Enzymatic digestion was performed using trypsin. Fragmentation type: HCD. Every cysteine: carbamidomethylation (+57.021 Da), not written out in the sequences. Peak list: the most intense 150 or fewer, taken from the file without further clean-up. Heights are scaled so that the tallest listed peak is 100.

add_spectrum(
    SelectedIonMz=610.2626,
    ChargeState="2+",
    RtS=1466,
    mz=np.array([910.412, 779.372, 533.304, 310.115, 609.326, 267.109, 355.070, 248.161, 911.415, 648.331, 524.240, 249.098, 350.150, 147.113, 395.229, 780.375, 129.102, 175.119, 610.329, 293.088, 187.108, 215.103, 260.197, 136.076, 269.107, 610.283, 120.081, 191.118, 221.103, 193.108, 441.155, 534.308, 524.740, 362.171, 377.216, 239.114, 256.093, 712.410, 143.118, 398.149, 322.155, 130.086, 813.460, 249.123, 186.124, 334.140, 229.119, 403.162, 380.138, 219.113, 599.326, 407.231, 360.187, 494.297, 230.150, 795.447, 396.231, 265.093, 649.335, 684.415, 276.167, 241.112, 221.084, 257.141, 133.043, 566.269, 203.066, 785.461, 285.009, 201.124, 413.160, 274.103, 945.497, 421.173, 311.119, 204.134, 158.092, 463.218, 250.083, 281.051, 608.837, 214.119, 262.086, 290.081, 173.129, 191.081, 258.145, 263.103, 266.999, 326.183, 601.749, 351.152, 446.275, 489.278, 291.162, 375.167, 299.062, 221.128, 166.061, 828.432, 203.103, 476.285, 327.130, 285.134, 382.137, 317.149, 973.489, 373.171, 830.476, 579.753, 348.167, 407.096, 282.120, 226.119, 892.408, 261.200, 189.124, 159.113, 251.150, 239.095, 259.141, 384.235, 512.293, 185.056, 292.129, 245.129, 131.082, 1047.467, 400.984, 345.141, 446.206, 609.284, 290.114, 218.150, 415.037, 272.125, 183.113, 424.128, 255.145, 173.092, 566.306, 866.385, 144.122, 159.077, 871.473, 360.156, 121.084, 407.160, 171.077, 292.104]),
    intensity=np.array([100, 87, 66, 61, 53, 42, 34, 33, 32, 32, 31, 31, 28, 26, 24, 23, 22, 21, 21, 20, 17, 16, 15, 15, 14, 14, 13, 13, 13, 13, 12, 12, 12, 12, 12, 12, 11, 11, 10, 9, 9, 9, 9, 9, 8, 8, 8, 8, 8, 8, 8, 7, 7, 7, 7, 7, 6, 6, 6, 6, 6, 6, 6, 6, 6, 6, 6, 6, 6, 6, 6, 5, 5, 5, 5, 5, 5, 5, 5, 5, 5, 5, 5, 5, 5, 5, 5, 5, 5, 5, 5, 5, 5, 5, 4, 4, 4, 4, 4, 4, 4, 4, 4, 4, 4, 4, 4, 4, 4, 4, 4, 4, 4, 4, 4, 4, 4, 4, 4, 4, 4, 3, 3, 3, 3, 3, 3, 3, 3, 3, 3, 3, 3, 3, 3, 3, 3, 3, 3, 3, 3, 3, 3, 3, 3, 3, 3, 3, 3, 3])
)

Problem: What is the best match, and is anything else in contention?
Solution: [Carbamyl]-EHMMDGVTTR
Confidence: 99%

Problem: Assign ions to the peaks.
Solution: 910.412: y_8 | 779.372: y_7 | 533.304: y_5 | 310.115: b_2 | 911.415: y_8 isotope | 648.331: y_6 | 524.240: y_9++ | 780.375: y_7 isotope | 175.119: y_1 | 441.155: b_3 | 534.308: y_5 isotope | 524.740: y_9++ isotope | 377.216: y_3 | 403.162: internal MDGV | 360.187: y_3-NH3 | 649.335: y_6 isotope | 276.167: y_2 | 413.160: a_3 | 311.119: b_2 isotope | 158.092: y_1-NH3 | 258.145: internal GVT | 601.749: p-NH3++ | 476.285: y_4 | 373.171: internal DGVT | 282.120: a_2 | 892.408: y_8-H2O | 259.141: y_2-NH3 | 1047.467: y_9 | 272.125: internal DGV | 292.104: b_2-H2O

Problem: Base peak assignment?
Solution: The signal at m/z 910.412 is annotated y_8: the last 8 residues (MMDGVTTR), charge 1+.

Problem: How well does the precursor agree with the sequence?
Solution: Since the calculated m/z is 610.2633, the error works out to -1.2 ppm.

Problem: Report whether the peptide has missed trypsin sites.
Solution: Missed cleavages: none.